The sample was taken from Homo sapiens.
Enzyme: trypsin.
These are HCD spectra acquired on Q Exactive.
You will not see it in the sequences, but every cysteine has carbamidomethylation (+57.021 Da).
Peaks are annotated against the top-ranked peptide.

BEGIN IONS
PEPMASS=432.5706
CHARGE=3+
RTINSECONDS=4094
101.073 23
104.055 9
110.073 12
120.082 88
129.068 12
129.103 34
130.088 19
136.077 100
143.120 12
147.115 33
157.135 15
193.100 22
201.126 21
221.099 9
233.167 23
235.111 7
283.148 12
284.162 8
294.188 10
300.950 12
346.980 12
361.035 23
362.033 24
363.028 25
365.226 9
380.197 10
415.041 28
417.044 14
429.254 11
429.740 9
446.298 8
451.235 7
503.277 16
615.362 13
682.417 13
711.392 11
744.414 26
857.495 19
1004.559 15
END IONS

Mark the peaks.
* 101.073 = a2
* 110.073 = imm. H
* 120.082 = imm. F
* 129.068 = b2
* 129.103 = y1-H2O
* 130.088 = y1-NH3
* 136.077 = imm. Y
* 147.115 = y1
* 294.188 = y2
* 365.226 = y3
* 380.197 = internal LEH
* 429.254 = y7²⁺
* 451.235 = internal EHLA
* 615.362 = y5
* 744.414 = y6
* 857.495 = y7
* 1004.559 = y8

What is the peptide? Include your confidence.
AGYFLEHLAFK
Assignment confidence: 99%

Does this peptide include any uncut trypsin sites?
None.

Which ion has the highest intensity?
The ion observed at m/z 136.077 is imm. Y. It represents the immonium ion of tyrosine.

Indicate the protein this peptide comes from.
Cytochrome b-c1 complex subunit 1, mitochondrial (UQCRC1, P31930), residues 89 to 99.